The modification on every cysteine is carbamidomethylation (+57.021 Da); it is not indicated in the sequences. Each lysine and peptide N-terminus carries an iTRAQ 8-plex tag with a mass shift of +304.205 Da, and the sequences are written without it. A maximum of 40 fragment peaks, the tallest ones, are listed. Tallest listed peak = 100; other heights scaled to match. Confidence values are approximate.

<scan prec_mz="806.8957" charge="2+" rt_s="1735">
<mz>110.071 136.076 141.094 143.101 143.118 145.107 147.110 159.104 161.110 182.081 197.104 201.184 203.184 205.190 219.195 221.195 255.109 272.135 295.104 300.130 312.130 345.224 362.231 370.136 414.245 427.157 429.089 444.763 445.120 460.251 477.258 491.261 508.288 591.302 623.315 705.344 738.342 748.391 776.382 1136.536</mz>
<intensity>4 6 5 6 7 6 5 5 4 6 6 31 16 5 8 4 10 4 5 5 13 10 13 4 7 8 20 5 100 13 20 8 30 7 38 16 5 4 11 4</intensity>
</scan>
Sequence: GDNNAVDDRGLY (0.99)
Elemental formula: C60[13C]7H105N20[15N]O25; Theoretical neutral mass: 1611.7796 Da; Error: -1.7 ppm
Fragment assignments: 136.076: imm Y; 182.081: y1; 300.130: int NNA; 362.231: b1; 477.258: b2; 491.261: y4-NH3; 508.288: y4; 591.302: b3; 623.315: y5; 705.344: b4; 738.342: y6; 748.391: a5; 776.382: b5; 1136.536: y10

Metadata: Source species: Rattus rattus. Conditions of this sample: material: INS-1E insulinoma cells; strain: INS-1E. Digestion enzyme: trypsin. Tandem mass spectra were obtained on LTQ Orbitrap Velos by means of HCD fragmentation.